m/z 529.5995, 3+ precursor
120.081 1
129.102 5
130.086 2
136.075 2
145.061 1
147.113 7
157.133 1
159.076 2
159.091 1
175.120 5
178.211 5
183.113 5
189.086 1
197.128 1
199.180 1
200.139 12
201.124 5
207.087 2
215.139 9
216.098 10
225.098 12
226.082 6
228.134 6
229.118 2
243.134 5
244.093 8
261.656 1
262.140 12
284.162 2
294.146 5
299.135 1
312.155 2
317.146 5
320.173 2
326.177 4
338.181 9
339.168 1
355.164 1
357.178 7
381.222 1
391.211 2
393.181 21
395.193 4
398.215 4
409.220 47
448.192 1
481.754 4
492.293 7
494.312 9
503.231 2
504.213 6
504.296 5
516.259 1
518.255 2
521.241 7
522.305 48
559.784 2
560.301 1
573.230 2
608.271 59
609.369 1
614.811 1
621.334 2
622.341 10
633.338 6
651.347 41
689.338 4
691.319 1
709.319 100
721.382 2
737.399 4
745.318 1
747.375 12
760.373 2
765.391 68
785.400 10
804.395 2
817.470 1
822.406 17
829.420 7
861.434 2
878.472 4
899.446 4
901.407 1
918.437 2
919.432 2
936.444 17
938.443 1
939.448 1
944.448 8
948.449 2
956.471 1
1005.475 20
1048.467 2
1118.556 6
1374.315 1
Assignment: HSIALENLTSQMDK
ID confidence: 0.99
Close rivals: none
PTMs: none; Elemental formula: C66H111N19O24S; Monoisotopic mass: 1585.7770 Da; Mass error: -0.2 ppm; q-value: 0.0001; Protein match: Uncharacterized protein LOC113505626 isoform X1 (LOC113505626, A0A7E5WTR7); Organism: Trichoplusia ni; Residues whose order the peaks leave open: H1-S2
Fragment matches: 129.102: y1-H2O, 130.086: y1-NH3, 147.113: y1, 183.113: internal-SI-H2O, 189.086: internal-TS, 197.128: internal-LT-H2O, 200.139: internal-NL-CO, 201.124: internal-SI, 207.087: b2-H2O, 215.139: internal-LT, 216.098: internal-SQ, 225.098: b2, 226.082: internal-EN-H2O, 228.134: internal-NL, 243.134: internal-LE, 244.093: internal-EN, 261.656: b5++, 262.140: y2, 299.135: internal-TSQ-H2O, 317.146: internal-TSQ, 320.173: b3-H2O, 326.177: b6++, 338.181: b3, 339.168: internal-LEN-H2O, 355.164: y6++, 357.178: internal-LEN, 391.211: b4-H2O, 393.181: y3, 409.220: b4, 481.754: b9-NH3++, 494.312: a5, 503.231: y4-H2O, 504.213: y4-NH3, 504.296: b5-H2O, 521.241: y4, 522.305: b5, 608.271: y5, 633.338: b6-H2O, 651.347: b6, 709.319: y6, 737.399: a7, 747.375: b7-H2O, 765.391: b7, 804.395: y7-H2O, 822.406: y7, 878.472: b8, 918.437: y8-H2O, 936.444: y8, 1048.467: y9-NH3

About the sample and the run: Species listed for the study: Spodoptera frugiperda and Trichoplusia ni. Experimental condition: strain: High Five; material: cells; extract: tryptic peptides, high pH reversed-phase prefractionated; method: MaxQuant Andromeda peak list, HCD FTMS. The protein sample was treated with trypsin for digestion. Note that fragments of known charge are reported as if singly charged.